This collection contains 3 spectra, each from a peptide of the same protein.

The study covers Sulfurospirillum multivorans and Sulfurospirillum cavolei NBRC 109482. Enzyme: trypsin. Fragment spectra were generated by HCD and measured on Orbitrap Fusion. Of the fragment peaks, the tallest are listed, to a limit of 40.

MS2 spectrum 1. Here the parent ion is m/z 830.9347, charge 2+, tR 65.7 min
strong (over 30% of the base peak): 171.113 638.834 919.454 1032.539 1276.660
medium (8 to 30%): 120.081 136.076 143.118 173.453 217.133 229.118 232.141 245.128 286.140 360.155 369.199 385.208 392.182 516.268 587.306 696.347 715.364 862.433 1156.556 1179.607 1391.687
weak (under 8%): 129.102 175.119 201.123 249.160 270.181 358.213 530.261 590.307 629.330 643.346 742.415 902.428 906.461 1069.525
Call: VAVDPFIGFQAFHGR (confidence 0.99)
Fragment matches: {"120.081": "imm. F", "143.118": "a(2)+", "171.113": "b(2)+", "175.119": "y(1)+", "217.133": "int PF-CO", "232.141": "y(2)+", "245.128": "int PF", "270.181": "b(3)+", "286.140": "int AVD", "358.213": "int PFI", "360.155": "int DPF", "369.199": "y(3)+", "385.208": "b(4)+", "516.268": "y(4)+", "587.306": "y(5)+", "590.307": "y(10)++", "629.330": "b(6)+", "638.834": "y(11)++", "696.347": "y(12)++", "715.364": "y(6)+", "742.415": "b(7)+", "862.433": "y(7)+", "902.428": "y(8)-NH3+", "919.454": "y(8)+", "1032.539": "y(9)+", "1179.607": "y(10)+", "1276.660": "y(11)+", "1391.687": "y(12)+"}
Probable second peptide in the scan: VEYLSYAESVELMK (2+, m/z 830.91): b(2)+ 229.118, b(3)+ 392.182, y(8)+ 906.461, y(9)+ 1069.525, y(10)+ 1156.556

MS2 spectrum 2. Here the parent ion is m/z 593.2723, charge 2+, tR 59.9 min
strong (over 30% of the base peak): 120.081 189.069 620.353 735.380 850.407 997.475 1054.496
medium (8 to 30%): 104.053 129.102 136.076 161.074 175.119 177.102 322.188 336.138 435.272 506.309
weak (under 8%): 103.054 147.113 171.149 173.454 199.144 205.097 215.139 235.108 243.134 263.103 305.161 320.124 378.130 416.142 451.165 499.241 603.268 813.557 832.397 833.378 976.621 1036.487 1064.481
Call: MGFDDNALFR (confidence 0.99)
Fragment matches: {"104.053": "imm. M", "120.081": "imm. F", "161.074": "a(2)+", "175.119": "y(1)+", "177.102": "int GF-CO", "189.069": "b(2)+", "205.097": "int GF", "235.108": "int FD-CO", "263.103": "int FD", "305.161": "y(2)-NH3+", "320.124": "int GFD", "322.188": "y(2)+", "336.138": "b(3)+", "378.130": "int FDD", "416.142": "int DDNA", "435.272": "y(3)+", "451.165": "b(4)+", "499.241": "y(8)++", "506.309": "y(4)+", "620.353": "y(5)+", "735.380": "y(6)+", "832.397": "y(7)-H2O+", "833.378": "y(7)-NH3+", "850.407": "y(7)+", "997.475": "y(8)+", "1036.487": "y(9)-H2O+", "1054.496": "y(9)+"}

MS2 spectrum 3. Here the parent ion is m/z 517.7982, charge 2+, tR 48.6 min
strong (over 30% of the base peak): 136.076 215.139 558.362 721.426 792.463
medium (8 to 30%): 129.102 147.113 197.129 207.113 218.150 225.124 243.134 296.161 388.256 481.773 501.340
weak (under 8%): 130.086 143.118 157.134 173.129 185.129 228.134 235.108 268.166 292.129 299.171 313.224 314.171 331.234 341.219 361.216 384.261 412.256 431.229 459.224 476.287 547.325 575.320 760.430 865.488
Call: ELAYGLGLAK (confidence 0.99)
Fragment matches: {"129.102": "y(1)-H2O+", "130.086": "y(1)-NH3+", "136.076": "imm. Y", "147.113": "y(1)+", "157.134": "int LA-CO", "185.129": "int LA", "207.113": "int AY-CO", "215.139": "a(2)+", "218.150": "y(2)+", "225.124": "b(2)-H2O+", "228.134": "int GLG", "235.108": "int AY", "243.134": "b(2)+", "292.129": "int AYG", "296.161": "b(3)-H2O+", "313.224": "y(3)-H2O+", "314.171": "b(3)+", "331.234": "y(3)+", "341.219": "int GLGL", "361.216": "y(7)++", "388.256": "y(4)+", "459.224": "b(4)-H2O+", "501.340": "y(5)+", "558.362": "y(6)+", "721.426": "y(7)+", "792.463": "y(8)+"}

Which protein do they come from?
Succinate--CoA ligase [ADP-forming] subunit beta (sucC, A0AA86AL55, Sulfurospirillum multivorans).

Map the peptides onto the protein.
VAVDPFIGFQAFHGR (147-161), ELAYGLGLAK (162-171), MGFDDNALFR (216-225).

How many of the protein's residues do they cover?
In residues: 35 of 389, or 9%.